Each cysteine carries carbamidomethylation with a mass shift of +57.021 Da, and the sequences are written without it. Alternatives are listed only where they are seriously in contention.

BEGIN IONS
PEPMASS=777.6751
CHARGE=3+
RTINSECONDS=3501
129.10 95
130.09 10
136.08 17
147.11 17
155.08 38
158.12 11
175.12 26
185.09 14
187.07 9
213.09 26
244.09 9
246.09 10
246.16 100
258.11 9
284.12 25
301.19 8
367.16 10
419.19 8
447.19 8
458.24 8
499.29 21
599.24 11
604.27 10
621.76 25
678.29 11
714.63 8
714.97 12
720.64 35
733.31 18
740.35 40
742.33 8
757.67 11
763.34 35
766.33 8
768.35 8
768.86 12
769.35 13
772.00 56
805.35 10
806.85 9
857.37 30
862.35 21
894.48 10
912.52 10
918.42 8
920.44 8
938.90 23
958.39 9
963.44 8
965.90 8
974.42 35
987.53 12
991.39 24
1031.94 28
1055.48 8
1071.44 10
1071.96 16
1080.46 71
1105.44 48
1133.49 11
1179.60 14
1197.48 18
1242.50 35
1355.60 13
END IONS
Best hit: [Carbamyl]-KPDAYTEQLHNEEENEDAR
Confidence: 98%
Chemical formula: C95H143N29O40
Matched intensity: 61%
Backbone bonds with an ion: 16 of 18
Organism: Homo sapiens
Annotation: Imm-Y at 136.08 | y1 at 175.12 | int. PD-CO at 185.09 | int. DA at 187.07 | int. PD at 213.09 | int. NE at 244.09 | y2 at 246.16 | int. EQ at 258.11 | int. PDA at 284.12 | y6^2+ at 367.16 | int. PDAY at 447.19 | y5 at 604.27 | y10^2+ at 621.76 | y11^2+ at 678.29 | y18^3+ at 720.64 | y6 at 733.31 | y12^2+ at 742.33 | parent-NH3^3+ at 772.00 | y13^2+ at 806.85 | y14^2+ at 857.37 | y7 at 862.35 | y15^2+ at 938.90 | y16-NH3^2+ at 965.90 | y16^2+ at 974.42 | y8 at 991.39 | y17^2+ at 1031.94 | y18-H2O^2+ at 1071.44 | y18-NH3^2+ at 1071.96 | y18^2+ at 1080.46 | y9 at 1105.44 | y10 at 1242.50 | y11 at 1355.60

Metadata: This one is from Homo sapiens. The sample: run type: fraction series; strain: HEK293; material: cells; dose: 250 µg peptide; fraction: 02. Proteins were subjected to digestion with trypsin. Ions fragmented via HCD.